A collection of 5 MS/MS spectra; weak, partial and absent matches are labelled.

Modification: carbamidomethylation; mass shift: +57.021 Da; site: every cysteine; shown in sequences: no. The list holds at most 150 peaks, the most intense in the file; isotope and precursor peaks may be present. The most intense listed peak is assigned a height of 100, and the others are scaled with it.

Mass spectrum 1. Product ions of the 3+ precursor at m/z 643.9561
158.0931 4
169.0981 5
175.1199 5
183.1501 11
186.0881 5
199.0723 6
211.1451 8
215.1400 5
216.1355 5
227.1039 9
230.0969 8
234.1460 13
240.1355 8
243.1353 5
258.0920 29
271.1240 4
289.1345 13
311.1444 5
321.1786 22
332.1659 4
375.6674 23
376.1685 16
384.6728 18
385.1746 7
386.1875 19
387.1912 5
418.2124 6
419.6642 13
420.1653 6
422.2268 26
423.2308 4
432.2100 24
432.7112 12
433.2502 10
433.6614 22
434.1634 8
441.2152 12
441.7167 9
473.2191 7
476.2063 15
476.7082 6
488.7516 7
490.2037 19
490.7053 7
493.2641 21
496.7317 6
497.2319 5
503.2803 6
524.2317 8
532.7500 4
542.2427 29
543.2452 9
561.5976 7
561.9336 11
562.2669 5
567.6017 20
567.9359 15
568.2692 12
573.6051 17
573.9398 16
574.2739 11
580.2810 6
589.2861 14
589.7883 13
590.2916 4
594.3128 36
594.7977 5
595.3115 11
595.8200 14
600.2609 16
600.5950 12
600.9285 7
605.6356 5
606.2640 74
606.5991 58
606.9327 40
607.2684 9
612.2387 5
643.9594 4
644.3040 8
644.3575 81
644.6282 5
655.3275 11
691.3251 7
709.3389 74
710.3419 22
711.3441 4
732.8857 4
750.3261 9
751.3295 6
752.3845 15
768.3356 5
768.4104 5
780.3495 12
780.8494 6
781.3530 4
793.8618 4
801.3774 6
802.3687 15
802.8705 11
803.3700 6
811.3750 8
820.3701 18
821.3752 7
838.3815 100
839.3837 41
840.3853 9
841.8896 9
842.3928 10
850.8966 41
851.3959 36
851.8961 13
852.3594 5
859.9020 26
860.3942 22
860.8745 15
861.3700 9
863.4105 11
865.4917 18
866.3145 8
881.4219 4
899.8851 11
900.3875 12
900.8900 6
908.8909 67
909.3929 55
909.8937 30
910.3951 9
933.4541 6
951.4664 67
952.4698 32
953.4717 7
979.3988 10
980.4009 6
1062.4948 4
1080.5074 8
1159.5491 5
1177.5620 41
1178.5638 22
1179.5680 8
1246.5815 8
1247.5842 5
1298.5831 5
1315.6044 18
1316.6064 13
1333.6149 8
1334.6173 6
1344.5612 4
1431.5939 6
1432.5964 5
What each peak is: 234.15 (y2); 321.18 (y3); 422.23 (y4); 493.26 (y5); 594.31 (y6); 709.34 (y7); 838.38 (y8); 951.47 (y9); 1080.51 (y10); 1177.56 (y11); 589.29 (y11^2+); 1344.56 (y12); 1431.59 (y13); 780.35 (y14^2+); 908.89 (y16^2+); 606.26 (y16^3+); 211.15 (b2); 979.40 (b8); 490.20 (b8^2+); 216.14 (y2-18); 691.33 (y7-18); 820.37 (y8-18); 933.45 (y9-18); 1062.49 (y10-18); 1159.55 (y11-18); 580.28 (y11-18^2+); 1246.58 (y12-98); 1333.61 (y13-98); 811.38 (y15-98^2+); 859.90 (y16-98^2+); 899.89 (y16-18^2+); 655.33 (b6-98); 752.38 (b7-98); 881.42 (b8-98); 441.22 (b8-98^2+); 183.15 (a2); 643.96 (precursor^3+); 215.14 (internal EL-28); 227.10 (internal PE); 230.10 (internal PC-28); 243.14 (internal EL); 258.09 (internal PC); 289.13 (internal CK); 376.17 (internal CKS); 386.19 (internal PCK); 473.22 (internal PCKS); 387.19 (internal PCK isotope); 423.23 (y4 isotope); 441.72 (b8-98^2+ isotope); 490.71 (b8^2+ isotope); 589.79 (y11^2+ isotope); 590.29 (y11^2+ 2nd isotope); 595.31 (y6 isotope); 606.60 (y16^3+ isotope); 606.93 (y16^3+ 2nd isotope); 607.27 (y16^3+ 3rd isotope); 644.30 (precursor^3+ isotope); 644.63 (precursor^3+ 2nd isotope); 710.34 (y7 isotope); 711.34 (y7 2nd isotope); 780.85 (y14^2+ isotope); 781.35 (y14^2+ 2nd isotope); 821.38 (y8-18 isotope); 839.38 (y8 isotope); 840.39 (y8 2nd isotope); 860.39 (y16-98^2+ isotope); 900.39 (y16-18^2+ isotope); 900.89 (y16-18^2+ 2nd isotope); 909.39 (y16^2+ isotope); 909.89 (y16^2+ 2nd isotope); 910.40 (y16^2+ 3rd isotope); 952.47 (y9 isotope); 953.47 (y9 2nd isotope); 980.40 (b8 isotope); 1178.56 (y11 isotope); 1179.57 (y11 2nd isotope); 1247.58 (y12-98 isotope); 1334.62 (y13-98 isotope); 1432.60 (y13 isotope)
Peptide matches:
  IPCKSS[Phospho]PELEDTATSSK (prob. 85%)
  IPCKS[Phospho]SPELEDTATSSK (prob. 15%)
Bond coverage: 15 of 16
Stretches of unproven order: S16-K17

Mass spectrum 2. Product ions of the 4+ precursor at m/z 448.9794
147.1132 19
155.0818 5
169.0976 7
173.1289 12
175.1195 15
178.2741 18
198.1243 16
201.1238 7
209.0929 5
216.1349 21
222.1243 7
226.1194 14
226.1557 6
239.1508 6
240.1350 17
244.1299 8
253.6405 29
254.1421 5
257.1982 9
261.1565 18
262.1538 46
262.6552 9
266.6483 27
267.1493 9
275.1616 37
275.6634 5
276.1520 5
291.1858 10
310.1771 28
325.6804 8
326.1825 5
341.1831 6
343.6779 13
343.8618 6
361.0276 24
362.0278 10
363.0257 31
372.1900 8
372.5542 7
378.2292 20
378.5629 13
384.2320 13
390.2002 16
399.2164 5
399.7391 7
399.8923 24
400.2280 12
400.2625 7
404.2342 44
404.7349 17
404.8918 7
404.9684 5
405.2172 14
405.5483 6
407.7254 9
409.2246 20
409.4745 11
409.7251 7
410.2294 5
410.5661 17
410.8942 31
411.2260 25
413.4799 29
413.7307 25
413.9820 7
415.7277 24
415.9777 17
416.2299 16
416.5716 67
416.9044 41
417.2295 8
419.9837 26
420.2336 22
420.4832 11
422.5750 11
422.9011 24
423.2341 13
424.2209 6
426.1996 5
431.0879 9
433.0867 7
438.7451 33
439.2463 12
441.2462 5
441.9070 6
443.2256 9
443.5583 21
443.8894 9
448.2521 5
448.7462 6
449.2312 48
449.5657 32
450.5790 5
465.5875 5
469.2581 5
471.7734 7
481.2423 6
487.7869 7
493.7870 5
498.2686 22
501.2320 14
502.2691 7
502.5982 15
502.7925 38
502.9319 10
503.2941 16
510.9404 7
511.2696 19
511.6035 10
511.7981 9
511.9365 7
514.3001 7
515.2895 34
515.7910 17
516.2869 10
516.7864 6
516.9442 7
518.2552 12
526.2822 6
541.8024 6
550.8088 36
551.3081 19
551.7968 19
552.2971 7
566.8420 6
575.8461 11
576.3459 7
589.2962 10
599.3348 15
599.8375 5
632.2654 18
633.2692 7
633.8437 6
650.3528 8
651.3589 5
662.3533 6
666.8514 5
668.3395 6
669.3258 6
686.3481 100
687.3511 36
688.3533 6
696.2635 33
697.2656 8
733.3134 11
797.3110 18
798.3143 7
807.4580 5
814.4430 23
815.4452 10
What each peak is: 147.11 (y1); 261.16 (y3); 390.20 (y4); 518.26 (y5); 589.30 (y6); 686.35 (y7); 343.68 (y7^2+); 814.44 (y8); 407.73 (y8^2+); 471.77 (y9^2+); 515.29 (y10^2+); 343.86 (y10^3+); 550.81 (y11^2+); 599.33 (y12^2+); 399.89 (y12^3+); 244.13 (y3-17); 372.19 (y4-18); 501.23 (y5-17); 668.34 (y7-18); 669.33 (y7-17); 399.22 (y8-17^2+); 541.80 (y11-18^2+); 633.84 (y13-98^2+); 239.15 (b2-18); 240.14 (b2-17); 498.27 (b5-98); 441.25 (b9-98^2+); 426.20 (internal PAQE); 400.23 (y12^3+ isotope); 515.79 (y10^2+ isotope); 516.29 (y10^2+ 2nd isotope); 516.79 (y10^2+ 3rd isotope); 551.31 (y11^2+ isotope); 599.84 (y12^2+ isotope); 687.35 (y7 isotope); 688.35 (y7 2nd isotope); 815.45 (y8 isotope)
Peptide matches:
  KQATS[Phospho]PASKKPAQEGGK (prob. 90%)
  KQAT[Phospho]SPASKKPAQEGGK (prob. 5%)
Bond coverage: 11 of 16
Stretches of unproven order: K1-S5

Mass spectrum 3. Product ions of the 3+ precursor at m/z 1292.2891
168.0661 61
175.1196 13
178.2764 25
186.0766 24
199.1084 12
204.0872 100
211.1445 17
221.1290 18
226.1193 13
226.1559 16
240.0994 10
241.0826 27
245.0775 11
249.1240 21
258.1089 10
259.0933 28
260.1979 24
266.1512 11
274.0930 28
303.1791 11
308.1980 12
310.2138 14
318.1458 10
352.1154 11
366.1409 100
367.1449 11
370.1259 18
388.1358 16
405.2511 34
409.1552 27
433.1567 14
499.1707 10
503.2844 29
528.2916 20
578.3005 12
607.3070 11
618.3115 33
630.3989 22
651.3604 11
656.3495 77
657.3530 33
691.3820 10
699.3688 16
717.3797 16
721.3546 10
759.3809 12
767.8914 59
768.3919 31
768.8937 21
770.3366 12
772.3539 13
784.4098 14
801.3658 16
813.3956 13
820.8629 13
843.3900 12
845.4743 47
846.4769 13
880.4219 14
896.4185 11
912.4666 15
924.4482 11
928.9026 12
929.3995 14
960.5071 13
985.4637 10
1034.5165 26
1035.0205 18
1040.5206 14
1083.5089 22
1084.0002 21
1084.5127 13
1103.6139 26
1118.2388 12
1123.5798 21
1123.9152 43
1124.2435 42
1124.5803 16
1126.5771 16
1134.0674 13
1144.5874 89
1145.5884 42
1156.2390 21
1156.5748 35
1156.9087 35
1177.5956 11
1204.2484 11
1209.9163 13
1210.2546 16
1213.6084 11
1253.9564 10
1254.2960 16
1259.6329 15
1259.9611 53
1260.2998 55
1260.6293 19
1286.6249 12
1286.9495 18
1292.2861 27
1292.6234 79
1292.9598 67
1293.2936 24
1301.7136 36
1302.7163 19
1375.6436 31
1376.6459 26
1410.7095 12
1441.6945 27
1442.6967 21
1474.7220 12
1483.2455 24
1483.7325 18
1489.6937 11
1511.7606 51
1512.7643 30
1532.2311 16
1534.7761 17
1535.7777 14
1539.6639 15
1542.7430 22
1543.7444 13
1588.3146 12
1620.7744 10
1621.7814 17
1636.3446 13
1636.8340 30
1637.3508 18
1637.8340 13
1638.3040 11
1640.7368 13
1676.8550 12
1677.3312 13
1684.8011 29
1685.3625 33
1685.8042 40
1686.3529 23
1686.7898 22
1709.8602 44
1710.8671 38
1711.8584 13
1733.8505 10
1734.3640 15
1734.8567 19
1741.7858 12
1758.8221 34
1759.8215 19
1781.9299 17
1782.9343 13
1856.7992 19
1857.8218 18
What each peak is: 260.20 (y2); 503.28 (y4); 618.31 (y5); 717.38 (y6); 845.47 (y7); 960.51 (y8); 1144.59 (y10); 1539.66 (y14); 770.34 (y14^2+); 1640.74 (y15); 820.86 (y15^2+); 1856.80 (y17); 928.90 (y17^2+); 1083.51 (y20^2+); 1733.85 (y33^2+); 1156.24 (y33^3+); 249.12 (b2); 409.16 (b3); 813.40 (b7); 1410.71 (b13); 1511.76 (b14); 1709.86 (b16); 699.37 (y6-18); 1126.58 (y10-18); 1213.61 (y11-98); 607.31 (y11-98^2+); 1441.69 (y14-98); 721.35 (y14-98^2+); 1542.74 (y15-98); 1758.82 (y17-98); 1034.52 (y20-98^2+); 1636.34 (y32-98^2+); 1620.77 (b31-17^2+); 221.13 (a2); 1259.63 (precursor-98^3+); 1286.62 (precursor-17^3+); 1292.29 (precursor^3+); 199.11 (internal TP); 211.14 (internal PL); 226.16 (internal PK); 308.20 (internal PPL); 310.21 (internal PLV); 405.25 (internal PPPL); 630.40 (internal PPPLPK); 846.48 (y7 isotope); 929.40 (y17^2+ isotope); 1035.02 (y20-98^2+ isotope); 1084.00 (y20^2+ isotope); 1084.51 (y20^2+ 2nd isotope); 1145.59 (y10 isotope); 1156.57 (y33^3+ isotope); 1156.91 (y33^3+ 2nd isotope); 1259.96 (precursor-98^3+ isotope); 1260.30 (precursor-98^3+ 2nd isotope); 1260.63 (precursor-98^3+ 3rd isotope); 1286.95 (precursor-17^3+ isotope); 1292.62 (precursor^3+ isotope); 1292.96 (precursor^3+ 2nd isotope); 1293.29 (precursor^3+ 3rd isotope); 1442.70 (y14-98 isotope); 1512.76 (b14 isotope); 1543.74 (y15-98 isotope); 1636.83 (y32-98^2+ isotope); 1637.35 (y32-98^2+ 2nd isotope); 1637.83 (y32-98^2+ 3rd isotope); 1710.87 (b16 isotope); 1711.86 (b16 2nd isotope); 1734.36 (y33^2+ isotope); 1734.86 (y33^2+ 2nd isotope); 1759.82 (y17-98 isotope); 1857.82 (y17 isotope)
Peptide matches:
  TFCPPPLPKPSSTTPTPLVSETGGNS[Phospho]PSDKVDNELK (prob. 98%)
Bond coverage: 16 of 35
Stretches of unproven order: T1-F2, P4-L7, P8-T13, P15-T16, P17-V19, S20-E21, G23-S26, P27-S28, N33-E34, L35-K36

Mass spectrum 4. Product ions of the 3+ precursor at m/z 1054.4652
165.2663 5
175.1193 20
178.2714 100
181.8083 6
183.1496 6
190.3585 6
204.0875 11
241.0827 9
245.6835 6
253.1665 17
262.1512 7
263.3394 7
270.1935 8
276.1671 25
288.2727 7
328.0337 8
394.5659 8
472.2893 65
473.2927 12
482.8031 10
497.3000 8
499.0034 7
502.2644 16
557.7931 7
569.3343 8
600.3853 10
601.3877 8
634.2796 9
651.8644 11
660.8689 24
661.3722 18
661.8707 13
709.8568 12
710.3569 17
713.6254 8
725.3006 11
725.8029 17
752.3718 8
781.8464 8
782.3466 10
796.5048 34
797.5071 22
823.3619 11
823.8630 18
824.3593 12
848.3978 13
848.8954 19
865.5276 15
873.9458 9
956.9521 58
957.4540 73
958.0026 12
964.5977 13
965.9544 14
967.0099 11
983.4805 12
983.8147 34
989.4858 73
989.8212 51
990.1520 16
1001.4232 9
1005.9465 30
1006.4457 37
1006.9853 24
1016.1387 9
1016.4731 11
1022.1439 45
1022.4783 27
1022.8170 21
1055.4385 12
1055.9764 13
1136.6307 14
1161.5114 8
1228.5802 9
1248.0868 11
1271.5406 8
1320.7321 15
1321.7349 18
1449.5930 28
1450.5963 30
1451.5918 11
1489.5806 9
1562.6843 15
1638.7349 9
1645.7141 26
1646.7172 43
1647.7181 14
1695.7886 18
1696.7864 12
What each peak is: no ion series assigned
Peptide matches: no peptide assigned

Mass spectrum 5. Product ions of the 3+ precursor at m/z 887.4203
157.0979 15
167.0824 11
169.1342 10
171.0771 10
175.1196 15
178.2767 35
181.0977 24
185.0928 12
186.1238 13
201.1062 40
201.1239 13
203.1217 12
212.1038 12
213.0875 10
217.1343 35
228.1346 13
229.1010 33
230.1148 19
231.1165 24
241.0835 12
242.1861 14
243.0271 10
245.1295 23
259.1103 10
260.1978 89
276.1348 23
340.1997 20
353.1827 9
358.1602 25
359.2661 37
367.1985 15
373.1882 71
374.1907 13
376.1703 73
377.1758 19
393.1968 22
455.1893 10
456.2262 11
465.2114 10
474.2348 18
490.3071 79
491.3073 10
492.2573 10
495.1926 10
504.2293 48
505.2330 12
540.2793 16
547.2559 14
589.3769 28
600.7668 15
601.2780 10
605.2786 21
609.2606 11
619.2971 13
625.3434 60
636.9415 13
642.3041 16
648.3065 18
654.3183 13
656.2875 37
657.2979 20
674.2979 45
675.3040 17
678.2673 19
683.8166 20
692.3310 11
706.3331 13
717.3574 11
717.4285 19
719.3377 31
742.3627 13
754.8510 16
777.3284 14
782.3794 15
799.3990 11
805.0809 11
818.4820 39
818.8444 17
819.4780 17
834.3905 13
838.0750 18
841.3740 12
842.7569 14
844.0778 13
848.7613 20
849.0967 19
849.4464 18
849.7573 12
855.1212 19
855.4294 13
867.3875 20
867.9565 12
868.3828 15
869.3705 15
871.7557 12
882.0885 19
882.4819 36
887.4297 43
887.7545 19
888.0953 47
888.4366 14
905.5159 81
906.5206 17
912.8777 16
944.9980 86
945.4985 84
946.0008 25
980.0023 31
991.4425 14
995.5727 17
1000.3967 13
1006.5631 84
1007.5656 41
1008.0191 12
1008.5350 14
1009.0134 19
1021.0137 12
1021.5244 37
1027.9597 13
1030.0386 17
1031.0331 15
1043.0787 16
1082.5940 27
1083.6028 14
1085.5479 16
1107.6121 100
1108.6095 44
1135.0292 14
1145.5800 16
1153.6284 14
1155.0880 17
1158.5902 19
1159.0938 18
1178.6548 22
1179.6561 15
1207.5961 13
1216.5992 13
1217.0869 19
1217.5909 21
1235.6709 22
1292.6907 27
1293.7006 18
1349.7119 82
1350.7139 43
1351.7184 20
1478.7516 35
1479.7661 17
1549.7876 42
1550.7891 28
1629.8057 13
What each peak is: 260.20 (y2); 359.27 (y3); 490.31 (y4); 589.38 (y5); 717.43 (y6); 818.48 (y7); 905.52 (y8); 1006.56 (y9); 1107.61 (y10); 1178.65 (y11); 1235.67 (y12); 1292.69 (y13); 1349.71 (y14); 1478.75 (y15); 1549.79 (y16); 867.96 (y18^2+); 945.00 (y20^2+); 229.10 (b2); 376.17 (b3); 504.23 (b4); 605.28 (b5); 777.33 (b16^2+); 242.19 (y2-18); 1030.04 (y22-98^2+); 358.16 (b3-18); 674.30 (b6-98); 818.84 (b17-18^2+); 869.37 (b18-18^2+); 201.11 (a2); 887.43 (precursor^3+); 186.12 (internal GK); 203.12 (internal VM-28); 212.10 (internal PGG); 217.13 (internal PF-28); 228.13 (internal QV); 230.11 (internal QT); 231.12 (internal VM); 245.13 (internal PF); 276.13 (internal FQ); 340.20 (internal PGGK); 373.19 (internal PFQ); 474.23 (internal PFQT); 540.28 (internal PGGKAE); 374.19 (internal PFQ isotope); 377.18 (b3 isotope); 491.31 (y4 isotope); 505.23 (b4 isotope); 675.30 (b6-98 isotope); 819.48 (y7 isotope); 887.75 (precursor^3+ isotope); 888.10 (precursor^3+ 2nd isotope); 888.44 (precursor^3+ 3rd isotope); 906.52 (y8 isotope); 945.50 (y20^2+ isotope); 946.00 (y20^2+ 2nd isotope); 1007.57 (y9 isotope); 1108.61 (y10 isotope); 1179.66 (y11 isotope); 1293.70 (y13 isotope); 1350.71 (y14 isotope); 1351.72 (y14 2nd isotope); 1479.77 (y15 isotope); 1550.79 (y16 isotope)
Peptide matches:
  MPFQTS[Phospho]PGGKAEGGGATTSTQVMVIK (prob. 98%)
Bond coverage: 21 of 25
Stretches of unproven order: M1-P2, P7-G8, G9-K10, I25-K26

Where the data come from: Species in the dataset: Saccharomyces cerevisiae and Homo sapiens. Cells lysed in guanidine HCl, reduced, alkylated with chloroacetamide, trypsin digested, C18 desalted, Fe(III)-IMAC phosphopeptide enrichment; EASY-nLC 1200 C18 nanoLC, Orbitrap Fusion Lumos DDA with HCD and Orbitrap MS2. Run on Orbitrap Fusion Lumos.